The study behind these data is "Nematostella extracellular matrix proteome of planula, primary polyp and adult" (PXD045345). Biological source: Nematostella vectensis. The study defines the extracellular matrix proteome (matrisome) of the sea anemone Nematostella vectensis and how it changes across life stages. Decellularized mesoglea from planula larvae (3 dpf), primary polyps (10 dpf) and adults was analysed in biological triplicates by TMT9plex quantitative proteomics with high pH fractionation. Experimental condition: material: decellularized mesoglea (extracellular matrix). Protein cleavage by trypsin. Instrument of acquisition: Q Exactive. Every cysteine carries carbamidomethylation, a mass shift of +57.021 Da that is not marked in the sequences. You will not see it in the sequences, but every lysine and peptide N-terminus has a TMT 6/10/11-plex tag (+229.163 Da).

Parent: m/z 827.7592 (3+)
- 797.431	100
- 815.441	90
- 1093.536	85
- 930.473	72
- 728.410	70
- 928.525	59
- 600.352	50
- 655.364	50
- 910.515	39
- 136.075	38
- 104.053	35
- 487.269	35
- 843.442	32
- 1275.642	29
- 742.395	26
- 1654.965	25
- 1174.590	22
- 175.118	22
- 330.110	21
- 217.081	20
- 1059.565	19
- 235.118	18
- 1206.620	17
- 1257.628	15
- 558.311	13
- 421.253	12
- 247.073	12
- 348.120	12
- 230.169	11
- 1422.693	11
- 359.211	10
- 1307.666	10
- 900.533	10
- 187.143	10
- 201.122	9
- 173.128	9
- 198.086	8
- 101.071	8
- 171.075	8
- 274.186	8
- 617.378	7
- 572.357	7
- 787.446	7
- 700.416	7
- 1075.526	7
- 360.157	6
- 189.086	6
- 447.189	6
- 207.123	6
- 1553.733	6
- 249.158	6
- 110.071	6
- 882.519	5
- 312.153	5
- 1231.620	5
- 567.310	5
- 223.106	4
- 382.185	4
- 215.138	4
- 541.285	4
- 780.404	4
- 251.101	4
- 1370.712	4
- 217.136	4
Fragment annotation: 101.071 (imm. Q) | 104.053 (imm. M) | 110.071 (imm. H) | 136.075 (imm. Y) | 171.075 (internal ST-H2O) | 173.128 (internal SL-CO) | 175.118 (y1) | 187.143 (internal TL-CO) | 189.086 (internal ST) | 201.122 (internal SL) | 207.123 (internal PH-CO) | 215.138 (internal TL) | 217.081 (internal DT) | 223.106 (internal YS-CO) | 230.169 (whole tag) | 235.118 (internal PH) | 247.073 (internal MD) | 251.101 (internal YS) | 274.186 (y2) | 330.110 (internal MDT-H2O) | 348.120 (internal MDT) | 359.211 (b1) | 360.157 (internal LMD) | 382.185 (internal PHF) | 421.253 (y3) | 447.189 (internal SLMD) | 487.269 (b2) | 541.285 (y4-NH3) | 558.311 (y4) | 572.357 (a3) | 600.352 (b3) | 655.364 (y5) | 700.416 (a4) | 728.410 (b4) | 742.395 (y6) | 787.446 (a5) | 797.431 (b5-H2O) | 815.441 (b5) | 843.442 (y7) | 900.533 (a6) | 910.515 (b6-H2O) | 928.525 (b6) | 930.473 (y8) | 1059.565 (b7) | 1075.526 (y9-H2O) | 1093.536 (y9) | 1174.590 (b8) | 1206.620 (y10) | 1257.628 (b9-H2O) | 1275.642 (b9) | 1307.666 (y11) | 1370.712 (b10-H2O) | 1422.693 (y12) | 1553.733 (y13)
Leading candidate: EQLQSLMDTLYSTSPHFVR
ID confidence: firm
Modified residues: only the fixed ones | Error: -0.6 ppm | Explained intensity: 94% | Backbone bonds with an ion: 18 of 18 | Source protein: Myosin motor domain-containing protein (NEMVEDRAFT_v1g4553, A7RUF9) | Protein positions: 122-140 | Order taken from the database: none